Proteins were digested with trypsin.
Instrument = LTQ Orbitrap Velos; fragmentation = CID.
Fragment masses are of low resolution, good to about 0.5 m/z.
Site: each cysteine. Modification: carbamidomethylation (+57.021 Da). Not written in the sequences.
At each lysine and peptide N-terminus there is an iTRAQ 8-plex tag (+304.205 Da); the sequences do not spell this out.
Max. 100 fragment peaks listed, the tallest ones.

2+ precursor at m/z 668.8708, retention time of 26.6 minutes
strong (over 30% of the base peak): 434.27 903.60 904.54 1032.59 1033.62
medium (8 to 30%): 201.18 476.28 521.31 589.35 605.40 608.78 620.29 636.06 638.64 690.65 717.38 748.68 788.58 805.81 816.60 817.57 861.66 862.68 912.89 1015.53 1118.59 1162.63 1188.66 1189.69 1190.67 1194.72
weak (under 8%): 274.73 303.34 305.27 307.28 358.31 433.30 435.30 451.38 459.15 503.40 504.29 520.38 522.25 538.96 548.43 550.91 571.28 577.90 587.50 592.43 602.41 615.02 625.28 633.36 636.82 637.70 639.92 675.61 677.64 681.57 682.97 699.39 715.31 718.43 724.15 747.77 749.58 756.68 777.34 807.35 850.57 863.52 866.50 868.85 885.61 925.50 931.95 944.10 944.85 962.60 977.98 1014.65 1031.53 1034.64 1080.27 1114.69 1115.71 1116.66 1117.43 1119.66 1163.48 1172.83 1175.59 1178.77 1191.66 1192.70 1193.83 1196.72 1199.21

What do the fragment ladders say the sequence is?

The precursor sits at m/z 668.8708 with charge 2+, so the neutral mass is 1335.727 Da.

y ladder, starting at 19.018 for water plus a proton, read from the C-terminus:
y(n) 476.28: +457.26 = a gap, left open
y(n) 589.35: +113.07 = L/I
y(n) 717.38: +128.03 = Q
y(n) 816.60: +99.22 = V
y(n) 903.60: +87.00 = S
Interval from the last y ion to the full peptide (MH+): 433.13 = E with the terminal +304.21

With a proton (1.007) as the starting point, the b ladder from the N-terminus reads:
b1 434.27: +433.26 = E with the terminal +304.21
b2 521.31: +87.04 = S
b3 620.29: +98.98 = V
b5 861.66: +241.37 = a gap (could be L/I + Q, in either order)
b6 962.60: +100.94 = T
b8 1162.63: +200.03 = a gap (could be A + E, or L/I + S, or T + V, in either order)
The gap from the last b ion to the whole peptide (MH+, less water) is 156.09, which corresponds to R

These steps get as far as ESVQLT<200.03>R, leaving the gaps open. Each L may be isoleucine.

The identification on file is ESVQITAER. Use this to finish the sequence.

200.03 Da is AE, whose residues add up to 200.080.
The peptide's calculated mass is 1335.730 Da.

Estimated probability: 99%
Labelled peaks: 476.28 (y4); 589.35 (y5 +I); 717.38 (y6 +Q); 816.60 (y7 +V); 903.60 (y8 +S); 434.27 (b1 +E); 521.31 (b2 +S); 620.29 (b3 +V); 861.66 (b5 +QI); 962.60 (b6 +T); 1162.63 (b8 +AE); 571.28 (y5-H2O); 699.39 (y6-H2O); 503.40 (b2-H2O); 602.41 (b3-H2O); 1015.53 (b7-H2O); 592.43 (a3); 435.30 (b1 iso1); 522.25 (b2 iso1); 718.43 (y6 iso1); 862.68 (b5 iso1); 904.54 (y8 iso1); 1163.48 (b8 iso1)